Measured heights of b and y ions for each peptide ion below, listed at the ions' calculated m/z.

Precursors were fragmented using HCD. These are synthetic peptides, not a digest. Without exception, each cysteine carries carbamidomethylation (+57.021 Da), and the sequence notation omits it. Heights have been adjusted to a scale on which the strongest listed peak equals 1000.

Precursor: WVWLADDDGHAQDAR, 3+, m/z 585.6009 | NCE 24
1170.477, Intensität 30 = y_11
1099.440, Intensität 20 = y_10
784.858, Intensität 80 = y_14^2+
754.359, Intensität 20 = y_7
735.324, Intensität 1000 = y_13^2+
642.284, Intensität 340 = y_12^2+
585.742, Intensität 410 = y_11^2+
560.279, Intensität 40 = y_5
550.224, Intensität 100 = y_10^2+
492.710, Intensität 30 = y_9^2+
489.242, Intensität 20 = y_4
472.234, Intensität 80 = b_3
435.197, Intensität 20 = y_8^2+
377.683, Intensität 20 = y_7^2+
361.183, Intensität 10 = y_3
286.155, Intensität 270 = b_2
246.156, Intensität 200 = y_2
175.119, Intensität 20 = y_1

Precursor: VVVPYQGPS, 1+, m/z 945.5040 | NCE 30
840.461, Intensität 30 = b_8
747.367, Intensität 120 = y_7
686.387, Intensität 70 = b_6
648.299, Intensität 1000 = y_6
551.246, Intensität 50 = y_5
395.265, Intensität 60 = b_4
388.183, Intensität 240 = y_4
298.213, Intensität 70 = b_3
260.124, Intensität 70 = y_3
203.103, Intensität 160 = y_2
199.144, Intensität 140 = b_2

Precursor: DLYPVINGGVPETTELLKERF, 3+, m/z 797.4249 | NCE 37
1362.726, Intensität 880 = y_11
1265.674, Intensität 80 = y_10
1136.631, Intensität 250 = y_9
1035.583, Intensität 190 = y_8
951.520, Intensität 30 = y_17^2+
934.536, Intensität 160 = y_7
901.986, Intensität 30 = y_16^2+
845.444, Intensität 60 = y_15^2+
805.493, Intensität 250 = y_6
788.422, Intensität 90 = y_14^2+
731.401, Intensität 30 = y_12^2+
692.409, Intensität 330 = y_5
681.867, Intensität 1000 = y_11^2+
633.340, Intensität 50 = y_10^2+
588.303, Intensität 40 = b_5
579.325, Intensität 300 = y_4
568.819, Intensität 150 = y_9^2+
518.295, Intensität 30 = y_8^2+
489.234, Intensität 70 = b_4
467.771, Intensität 30 = y_7^2+
451.230, Intensität 140 = y_3
392.182, Intensität 90 = b_3
322.187, Intensität 150 = y_2
229.118, Intensität 520 = b_2
166.086, Intensität 250 = y_1

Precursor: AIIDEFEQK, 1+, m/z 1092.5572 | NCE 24
946.452, Intensität 750 = b_8
908.436, Intensität 490 = y_7
818.393, Intensität 1000 = b_7
795.352, Intensität 620 = y_6
689.350, Intensität 480 = b_6
680.325, Intensität 990 = y_5
551.282, Intensität 810 = y_4
542.282, Intensität 390 = b_5
413.239, Intensität 110 = b_4
404.214, Intensität 430 = y_3
298.213, Intensität 60 = b_3
275.171, Intensität 300 = y_2
185.128, Intensität 40 = b_2

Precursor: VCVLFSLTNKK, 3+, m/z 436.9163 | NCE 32
1049.635, Intensität 20 = y_9
950.567, Intensität 370 = y_8
837.483, Intensität 590 = y_7
690.414, Intensität 590 = y_6
619.327, Intensität 40 = b_5
605.337, Intensität 100 = y_10^2+
603.382, Intensität 240 = y_5
525.321, Intensität 70 = y_9^2+
490.298, Intensität 530 = y_4
475.787, Intensität 100 = y_8^2+
472.259, Intensität 110 = b_4
419.245, Intensität 140 = y_7^2+
389.251, Intensität 180 = y_3
359.175, Intensität 390 = b_3
345.711, Intensität 50 = y_6^2+
302.195, Intensität 20 = y_5^2+
275.208, Intensität 160 = y_2
260.106, Intensität 1000 = b_2
245.653, Intensität 20 = y_4^2+
147.113, Intensität 100 = y_1

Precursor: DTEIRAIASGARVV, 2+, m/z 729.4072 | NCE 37
1085.559, Intensität 60 = b_11
1014.521, Intensität 60 = b_10
957.500, Intensität 40 = b_9
870.468, Intensität 80 = b_8
843.505, Intensität 320 = y_9
799.431, Intensität 70 = b_7
772.468, Intensität 170 = y_8
686.347, Intensität 30 = b_6
671.894, Intensität 1000 = y_13^2+
670.868, Intensität 60 = b_13^2+
659.383, Intensität 270 = y_7
621.333, Intensität 340 = b_12^2+
615.310, Intensität 80 = b_5
588.346, Intensität 110 = y_6
556.849, Intensität 670 = y_11^2+
501.314, Intensität 60 = y_5
500.307, Intensität 50 = y_10^2+
459.209, Intensität 30 = b_4
444.293, Intensität 10 = y_4
373.256, Intensität 20 = y_3
346.124, Intensität 180 = b_3
217.155, Intensität 60 = y_2
217.082, Intensität 90 = b_2
118.086, Intensität 20 = y_1